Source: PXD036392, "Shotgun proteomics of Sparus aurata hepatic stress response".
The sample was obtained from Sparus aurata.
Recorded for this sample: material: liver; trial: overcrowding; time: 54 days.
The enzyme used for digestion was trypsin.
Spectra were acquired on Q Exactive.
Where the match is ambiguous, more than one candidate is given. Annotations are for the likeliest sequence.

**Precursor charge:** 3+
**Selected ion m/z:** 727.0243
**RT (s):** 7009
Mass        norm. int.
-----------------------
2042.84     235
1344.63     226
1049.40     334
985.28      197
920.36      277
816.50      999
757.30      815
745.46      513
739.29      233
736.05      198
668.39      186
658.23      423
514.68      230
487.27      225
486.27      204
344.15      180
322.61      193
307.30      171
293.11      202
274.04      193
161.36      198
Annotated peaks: 745.46 (y7); 816.50 (y8); 658.23 (b5); 757.30 (b6); 920.36 (b7); 1049.40 (b8); 739.29 (b6-H2O); 293.11 (internal YE)
Proposed peptide: EHMMEVYETNVAGPFILAK
Match probability: 0.90
PTMs: none; Molecular formula: C98H151N23O29S2; Calculated monoisotopic mass: 2178.0489 Da; Precursor error: +1.0 ppm; Bonds covered: 6 of 18; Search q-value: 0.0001; Measured neutral mass: 2178.051 Da